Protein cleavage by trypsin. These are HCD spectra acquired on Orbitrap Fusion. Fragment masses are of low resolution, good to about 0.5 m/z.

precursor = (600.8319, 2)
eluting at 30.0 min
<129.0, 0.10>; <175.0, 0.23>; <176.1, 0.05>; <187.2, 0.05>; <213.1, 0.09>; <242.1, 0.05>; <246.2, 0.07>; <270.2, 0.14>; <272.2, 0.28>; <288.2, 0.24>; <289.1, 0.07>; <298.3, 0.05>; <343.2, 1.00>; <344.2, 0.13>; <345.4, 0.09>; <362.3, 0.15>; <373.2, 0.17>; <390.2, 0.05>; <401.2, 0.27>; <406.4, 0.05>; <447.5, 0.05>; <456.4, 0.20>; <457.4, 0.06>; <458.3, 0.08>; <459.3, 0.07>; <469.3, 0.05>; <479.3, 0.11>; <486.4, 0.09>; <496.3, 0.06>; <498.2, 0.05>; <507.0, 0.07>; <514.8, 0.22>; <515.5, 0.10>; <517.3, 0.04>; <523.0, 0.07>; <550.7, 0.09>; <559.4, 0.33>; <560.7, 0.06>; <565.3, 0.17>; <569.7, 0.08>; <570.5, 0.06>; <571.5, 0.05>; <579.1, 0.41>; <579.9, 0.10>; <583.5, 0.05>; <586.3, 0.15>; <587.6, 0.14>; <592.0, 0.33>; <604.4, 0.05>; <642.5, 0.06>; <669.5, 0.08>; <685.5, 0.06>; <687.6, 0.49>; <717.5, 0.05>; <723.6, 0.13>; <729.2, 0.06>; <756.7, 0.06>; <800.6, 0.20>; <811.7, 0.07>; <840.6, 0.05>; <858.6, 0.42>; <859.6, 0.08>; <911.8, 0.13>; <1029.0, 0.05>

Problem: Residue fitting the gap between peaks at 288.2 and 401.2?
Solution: Measured gap 113.0 versus residue mass 113.1: a match to leucine or isoleucine (L/I).

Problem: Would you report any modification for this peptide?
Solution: No modifications to list.

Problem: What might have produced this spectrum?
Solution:
* ATDLLKTDPAR, probability 99%

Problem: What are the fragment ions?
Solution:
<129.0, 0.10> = unassigned; <175.0, 0.23> = y1+; <176.1, 0.05> = unassigned; <187.2, 0.05> = unassigned; <213.1, 0.09> = unassigned; <242.1, 0.05> = unassigned; <246.2, 0.07> = y2+; <270.2, 0.14> = b3-H2O+; <272.2, 0.28> = unassigned; <288.2, 0.24> = b3+; <289.1, 0.07> = unassigned; <298.3, 0.05> = unassigned; <343.2, 1.00> = y3+; <344.2, 0.13> = unassigned; <345.4, 0.09> = unassigned; <362.3, 0.15> = unassigned; <373.2, 0.17> = a4+; <390.2, 0.05> = unassigned; <401.2, 0.27> = b4+; <406.4, 0.05> = unassigned; <447.5, 0.05> = unassigned; <456.4, 0.20> = unassigned; <457.4, 0.06> = unassigned; <458.3, 0.08> = y4+; <459.3, 0.07> = unassigned; <469.3, 0.05> = unassigned; <479.3, 0.11> = unassigned; <486.4, 0.09> = a5+; <496.3, 0.06> = b5-H2O+; <498.2, 0.05> = unassigned; <507.0, 0.07> = unassigned; <514.8, 0.22> = unassigned; <515.5, 0.10> = unassigned; <517.3, 0.04> = unassigned; <523.0, 0.07> = unassigned; <550.7, 0.09> = unassigned; <559.4, 0.33> = y5+; <560.7, 0.06> = unassigned; <565.3, 0.17> = y10++; <569.7, 0.08> = unassigned; <570.5, 0.06> = unassigned; <571.5, 0.05> = unassigned; <579.1, 0.41> = unassigned; <579.9, 0.10> = unassigned; <583.5, 0.05> = unassigned; <586.3, 0.15> = unassigned; <587.6, 0.14> = unassigned; <592.0, 0.33> = precursor-H2O++; <604.4, 0.05> = unassigned; <642.5, 0.06> = b6+; <669.5, 0.08> = y6-H2O+; <685.5, 0.06> = unassigned; <687.6, 0.49> = y6+; <717.5, 0.05> = unassigned; <723.6, 0.13> = unassigned; <729.2, 0.06> = unassigned; <756.7, 0.06> = unassigned; <800.6, 0.20> = y7+; <811.7, 0.07> = unassigned; <840.6, 0.05> = b8-H2O+; <858.6, 0.42> = b8+; <859.6, 0.08> = b8+ 13C; <911.8, 0.13> = unassigned; <1029.0, 0.05> = unassigned

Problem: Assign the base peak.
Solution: The ion at m/z 343.2 is y3+, corresponding to the last 3 residues (PAR), charge 1+.